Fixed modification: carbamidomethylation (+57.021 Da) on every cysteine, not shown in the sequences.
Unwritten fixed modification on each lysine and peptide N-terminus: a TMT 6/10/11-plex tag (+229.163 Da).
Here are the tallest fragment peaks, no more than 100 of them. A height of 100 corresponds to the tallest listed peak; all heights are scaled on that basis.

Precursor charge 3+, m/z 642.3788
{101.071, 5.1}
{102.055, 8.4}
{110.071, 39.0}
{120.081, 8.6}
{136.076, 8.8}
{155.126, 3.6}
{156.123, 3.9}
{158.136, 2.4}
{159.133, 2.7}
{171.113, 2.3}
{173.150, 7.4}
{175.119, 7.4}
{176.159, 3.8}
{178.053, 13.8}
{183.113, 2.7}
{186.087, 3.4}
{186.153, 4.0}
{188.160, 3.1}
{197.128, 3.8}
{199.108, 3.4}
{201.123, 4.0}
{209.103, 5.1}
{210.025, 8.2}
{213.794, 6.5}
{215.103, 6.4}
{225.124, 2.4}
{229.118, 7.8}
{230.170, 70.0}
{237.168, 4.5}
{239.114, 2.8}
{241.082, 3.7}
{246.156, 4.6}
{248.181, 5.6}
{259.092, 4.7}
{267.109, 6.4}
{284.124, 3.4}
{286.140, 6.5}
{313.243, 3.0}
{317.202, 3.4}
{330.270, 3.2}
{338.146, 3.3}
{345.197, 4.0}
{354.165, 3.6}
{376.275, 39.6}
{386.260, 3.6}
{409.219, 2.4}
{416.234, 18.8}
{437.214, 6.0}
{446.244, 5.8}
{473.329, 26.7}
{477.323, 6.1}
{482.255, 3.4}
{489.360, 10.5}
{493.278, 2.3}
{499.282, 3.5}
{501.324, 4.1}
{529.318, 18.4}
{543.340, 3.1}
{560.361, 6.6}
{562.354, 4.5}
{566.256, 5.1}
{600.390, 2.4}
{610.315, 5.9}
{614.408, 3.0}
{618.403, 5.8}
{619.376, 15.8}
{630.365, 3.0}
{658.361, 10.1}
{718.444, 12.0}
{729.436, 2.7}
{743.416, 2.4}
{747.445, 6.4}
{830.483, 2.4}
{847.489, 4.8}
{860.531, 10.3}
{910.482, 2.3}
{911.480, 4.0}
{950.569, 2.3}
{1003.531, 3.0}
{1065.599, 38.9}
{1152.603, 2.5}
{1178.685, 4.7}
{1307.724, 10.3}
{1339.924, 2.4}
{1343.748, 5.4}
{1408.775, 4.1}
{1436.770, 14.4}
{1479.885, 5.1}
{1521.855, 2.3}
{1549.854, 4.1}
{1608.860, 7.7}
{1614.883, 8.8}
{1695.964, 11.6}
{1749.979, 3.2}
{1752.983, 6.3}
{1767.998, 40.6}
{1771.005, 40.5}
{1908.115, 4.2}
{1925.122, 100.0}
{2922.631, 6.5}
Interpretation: SEFKDIEEIK (99%)
Molecular formula: C79[13C]12H148N15[15N]3O26; Calculated mass: 1924.1126 Da; Precursor mass error: +1.0 ppm; Bonds covered: 8 of 9; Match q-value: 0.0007; Organism: Homo sapiens; Order taken from the database: F3-K4
Peak identities:
* 102.055 = imm. E
* 120.081 = imm. F
* 230.170 = intact tag
* 317.202 = b1
* 376.275 = y1
* 446.244 = b2
* 489.360 = y2
* 600.390 = y3-H2O
* 618.403 = y3
* 729.436 = y4-H2O
* 747.445 = y4
* 860.531 = y5
* 950.569 = b4
* 1065.599 = b5
* 1178.685 = b6
* 1307.724 = b7
* 1408.775 = a8
* 1436.770 = b8
* 1479.885 = y8
* 1521.855 = a9
* 1549.854 = b9
* 1925.122 = precursor

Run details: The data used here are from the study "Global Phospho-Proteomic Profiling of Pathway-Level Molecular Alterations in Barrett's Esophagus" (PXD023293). Organism(s): Homo sapiens. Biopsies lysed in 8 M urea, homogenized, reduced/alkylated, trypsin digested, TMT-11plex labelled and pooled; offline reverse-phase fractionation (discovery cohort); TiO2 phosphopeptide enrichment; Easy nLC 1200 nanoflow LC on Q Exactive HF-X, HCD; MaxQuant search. Sample details: material: esophageal biopsy; multiplexed: Barrett's esophagus, paired adjacent normal and non-Barrett's control biopsies. Protease for the digest: trypsin. For these measurements the instrument was Q Exactive HF-X. Where isotope peaks gave a fragment's charge, it was converted to its singly charged m/z.